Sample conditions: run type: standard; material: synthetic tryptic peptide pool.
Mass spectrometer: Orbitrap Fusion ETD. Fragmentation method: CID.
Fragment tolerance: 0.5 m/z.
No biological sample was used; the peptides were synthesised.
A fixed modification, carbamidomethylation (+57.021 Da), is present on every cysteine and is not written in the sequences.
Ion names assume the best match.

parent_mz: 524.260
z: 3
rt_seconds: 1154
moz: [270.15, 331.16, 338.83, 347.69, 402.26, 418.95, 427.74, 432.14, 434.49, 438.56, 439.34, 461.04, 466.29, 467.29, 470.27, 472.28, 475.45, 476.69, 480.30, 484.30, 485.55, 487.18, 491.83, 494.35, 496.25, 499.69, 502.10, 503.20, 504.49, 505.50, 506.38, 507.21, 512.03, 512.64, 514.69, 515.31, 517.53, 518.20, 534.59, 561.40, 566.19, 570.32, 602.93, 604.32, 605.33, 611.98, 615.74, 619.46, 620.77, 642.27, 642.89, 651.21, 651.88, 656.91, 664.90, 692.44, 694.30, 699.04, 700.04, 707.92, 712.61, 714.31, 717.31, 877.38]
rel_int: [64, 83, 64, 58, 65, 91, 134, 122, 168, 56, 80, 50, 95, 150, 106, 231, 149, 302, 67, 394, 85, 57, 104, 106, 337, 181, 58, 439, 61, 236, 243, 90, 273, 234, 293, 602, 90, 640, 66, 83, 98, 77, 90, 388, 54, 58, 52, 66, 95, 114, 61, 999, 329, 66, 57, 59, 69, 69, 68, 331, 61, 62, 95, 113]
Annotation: 331.16 y3 +PSK, 432.14 y4 +T, 503.20 y5 +A, 604.32 y6 +T, 877.38 y8 +CL, 439.34 y8^2+, 566.19 b5, 694.30 b6 +Q, 347.69 b6^2+, 427.74 b7^2+ +C, 484.30 b8^2+ +L, 570.32 b10^2+ +TA, 620.77 b11^2+ +T, 561.40 b10-H2O^2+, 717.31 y7 or y13^2+, 518.20 precursor-H2O^3+, 605.33 y6 isotope
Putative peptide: HNTVNQCLTATPSK
Match confidence: high, 99%
Mods: only the fixed ones | Chemical formula: C64H107N21O23S | Theoretical neutral mass: 1569.7569 Da | Intensity explained: 29% | Bonds covered: 7 of 13 | Stretches of unproven order: H1-N5, P12-K14